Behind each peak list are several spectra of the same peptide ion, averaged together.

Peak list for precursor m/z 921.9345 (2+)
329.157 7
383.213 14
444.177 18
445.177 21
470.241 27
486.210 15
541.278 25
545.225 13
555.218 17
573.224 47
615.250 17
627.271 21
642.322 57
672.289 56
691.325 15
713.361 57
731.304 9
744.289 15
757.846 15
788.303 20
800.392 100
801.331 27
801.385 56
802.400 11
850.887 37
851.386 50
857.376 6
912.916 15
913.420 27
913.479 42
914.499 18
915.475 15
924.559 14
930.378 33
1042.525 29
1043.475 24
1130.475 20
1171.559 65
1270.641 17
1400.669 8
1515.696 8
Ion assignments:
383.213: y3
470.241: y4
541.278: y5
642.322: y6
713.361: y7
800.392: y8
913.479: y9
1042.525: y10
1171.559: y11
1270.641: y12
757.846: y14 2+
850.887: y15 2+
329.157: b3
444.177: b4
573.224: b5
672.289: b6
801.331: b7
930.378: b8
1043.475: b9
1130.475: b10
691.325: y13-H2O 2+
555.218: b5-H2O
545.225: a5
912.916: parent-H2O 2+
913.420: parent-NH3 2+
801.385: y8 isotope
802.400: y8 2nd isotope
851.386: y15 2+ isotope
First choice: AAWDEVEELSATASHAR, secure, 99%
Backbone bonds with an ion: 13 of 16

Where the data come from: The sample analysed here came from Zea mays. Precursor fragmentation: CID.